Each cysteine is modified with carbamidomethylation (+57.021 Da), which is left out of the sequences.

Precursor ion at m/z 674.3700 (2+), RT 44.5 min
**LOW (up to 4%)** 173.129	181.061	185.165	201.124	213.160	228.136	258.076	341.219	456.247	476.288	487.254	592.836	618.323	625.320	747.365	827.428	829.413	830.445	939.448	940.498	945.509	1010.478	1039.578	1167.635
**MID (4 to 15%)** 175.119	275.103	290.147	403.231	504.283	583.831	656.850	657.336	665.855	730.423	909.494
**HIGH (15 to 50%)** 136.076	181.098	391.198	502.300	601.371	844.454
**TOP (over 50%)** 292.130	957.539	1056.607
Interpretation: YQVLNEVVIDR, 0.99
Modified residues: none
Molecular formula: C60H98N16O19
Explained intensity: 89%
Precursor neutral mass: 1346.725 Da
Marked peaks: [(292.13, "b2"), (1056.61, "y9"), (957.54, "y8"), (844.45, "y7"), (136.08, "Y immonium"), (391.20, "b3"), (502.30, "y4"), (601.37, "y5"), (275.10, "b2-NH3"), (403.23, "y3"), (290.15, "y2"), (175.12, "y1"), (665.86, "parent-NH3 2+"), (583.83, "y10-H2O 2+"), (504.28, "b4"), (747.37, "b6"), (1167.64, "y10-NH3"), (592.84, "y10 2+"), (213.16, "int. VL"), (476.29, "a4"), (945.51, "b8"), (185.17, "int. VL-CO"), (829.41, "b7-NH3"), (618.32, "b5"), (456.25, "int. VLNE"), (228.14, "int. QV"), (827.43, "y7-NH3"), (1039.58, "y9-NH3"), (487.25, "b4-NH3"), (341.22, "int. QVL")]

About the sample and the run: The biological source of the sample is Homo sapiens. MS/MS fragmentation: HCD.